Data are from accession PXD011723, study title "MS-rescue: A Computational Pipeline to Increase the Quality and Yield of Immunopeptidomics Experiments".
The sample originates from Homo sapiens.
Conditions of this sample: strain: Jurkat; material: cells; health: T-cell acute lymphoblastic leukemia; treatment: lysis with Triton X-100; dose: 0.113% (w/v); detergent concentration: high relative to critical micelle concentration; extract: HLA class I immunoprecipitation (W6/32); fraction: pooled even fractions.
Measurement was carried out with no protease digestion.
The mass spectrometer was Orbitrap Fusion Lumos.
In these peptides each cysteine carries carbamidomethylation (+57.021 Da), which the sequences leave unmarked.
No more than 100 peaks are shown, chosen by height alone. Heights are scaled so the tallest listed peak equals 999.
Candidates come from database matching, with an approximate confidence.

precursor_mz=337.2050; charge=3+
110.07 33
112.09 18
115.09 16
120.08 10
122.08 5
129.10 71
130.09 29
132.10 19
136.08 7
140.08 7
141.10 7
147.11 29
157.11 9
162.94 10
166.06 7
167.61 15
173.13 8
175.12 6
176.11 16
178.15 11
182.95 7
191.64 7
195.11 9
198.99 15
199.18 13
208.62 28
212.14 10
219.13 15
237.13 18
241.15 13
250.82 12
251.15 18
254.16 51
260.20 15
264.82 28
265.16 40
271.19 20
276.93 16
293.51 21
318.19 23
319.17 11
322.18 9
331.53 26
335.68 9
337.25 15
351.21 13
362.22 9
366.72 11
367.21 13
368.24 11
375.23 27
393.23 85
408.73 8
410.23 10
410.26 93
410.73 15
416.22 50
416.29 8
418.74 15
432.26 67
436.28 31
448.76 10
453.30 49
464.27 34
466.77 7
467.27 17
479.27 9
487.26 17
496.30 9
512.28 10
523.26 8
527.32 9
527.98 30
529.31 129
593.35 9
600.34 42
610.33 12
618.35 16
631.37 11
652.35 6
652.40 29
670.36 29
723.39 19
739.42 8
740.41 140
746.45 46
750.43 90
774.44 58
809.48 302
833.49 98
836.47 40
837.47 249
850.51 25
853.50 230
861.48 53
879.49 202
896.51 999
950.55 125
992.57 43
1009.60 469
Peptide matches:
1) RPRAPRGSL, probability 45%
2) RPRARPGSL, probability 30%
Two adjacent residues could be the other way round.
Annotation (top candidate):
1009.60	parent
853.50	y(8)
529.31	y(5)
410.26	b(3)
393.23	b(3)-NH3
432.26	y(4)
774.44	b(7)-NH3
861.48	b(8)-NH3
254.16	b(2)
600.34	y(6)
836.47	y(8)-NH3
265.16	y(5)++
464.27	b(4)-NH3
331.53	parent-NH3+++
132.10	y(1)
112.09	R-NH3 immonium
237.13	b(2)-NH3
219.13	y(2)
418.74	y(8)-NH3++
241.15	b(4)++
512.28	y(5)-NH3
739.42	y(7)-NH3